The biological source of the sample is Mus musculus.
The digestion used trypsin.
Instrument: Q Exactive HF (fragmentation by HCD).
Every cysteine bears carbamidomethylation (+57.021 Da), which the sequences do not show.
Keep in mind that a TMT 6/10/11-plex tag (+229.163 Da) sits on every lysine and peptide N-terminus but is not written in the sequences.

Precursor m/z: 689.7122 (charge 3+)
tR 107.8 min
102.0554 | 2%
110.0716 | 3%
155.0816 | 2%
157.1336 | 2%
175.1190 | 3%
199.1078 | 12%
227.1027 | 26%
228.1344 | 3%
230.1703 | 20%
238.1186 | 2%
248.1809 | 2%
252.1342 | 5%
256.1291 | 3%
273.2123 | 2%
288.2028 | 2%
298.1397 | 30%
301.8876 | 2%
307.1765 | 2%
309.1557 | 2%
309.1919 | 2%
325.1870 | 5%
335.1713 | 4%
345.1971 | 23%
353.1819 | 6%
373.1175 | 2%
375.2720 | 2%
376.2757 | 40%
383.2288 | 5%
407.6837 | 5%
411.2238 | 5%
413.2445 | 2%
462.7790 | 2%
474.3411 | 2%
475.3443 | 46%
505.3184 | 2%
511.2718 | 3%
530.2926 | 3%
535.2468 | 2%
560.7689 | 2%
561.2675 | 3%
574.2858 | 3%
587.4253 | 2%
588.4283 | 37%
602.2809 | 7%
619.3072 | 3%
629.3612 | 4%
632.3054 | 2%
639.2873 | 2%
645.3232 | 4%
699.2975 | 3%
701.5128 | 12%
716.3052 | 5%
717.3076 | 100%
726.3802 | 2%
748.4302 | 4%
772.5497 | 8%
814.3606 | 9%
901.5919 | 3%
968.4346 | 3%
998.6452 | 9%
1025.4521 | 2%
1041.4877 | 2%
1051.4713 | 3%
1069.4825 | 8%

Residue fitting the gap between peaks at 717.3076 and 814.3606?
The residue matching the gap of 97.0530 is proline (P), residue mass 97.0528.

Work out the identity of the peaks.
y1 = 376.2757 | y2 = 475.3443 | y3 = 588.4283 | y4 = 701.5128 | y5 = 772.5497 | y6 = 901.5919 | y7 = 998.6452 | b1 = 345.1971 | b3 = 602.2809 | b4 = 717.3076 | b5 = 814.3606 | b7 = 968.4346 | b8 = 1069.4825 | b4-H2O = 699.2975 | b8-H2O = 1051.4713 | a3 = 574.2858 | a8 = 1041.4877 | int PG = 155.0816 | int TP = 199.1078 | int PE = 227.1027 | int PGT-H2O = 238.1186 | int PPG = 252.1342 | int PGT = 256.1291 | int PEA = 298.1397 | int PPGT = 353.1819 | int PCD = 373.1175 | int PEAI = 411.2238 | Imm-E = 102.0554 | whole tag = 230.1703

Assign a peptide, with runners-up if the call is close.
DPCDPPGTPEAIIVK
Posterior probability: 99%
Next best: none in contention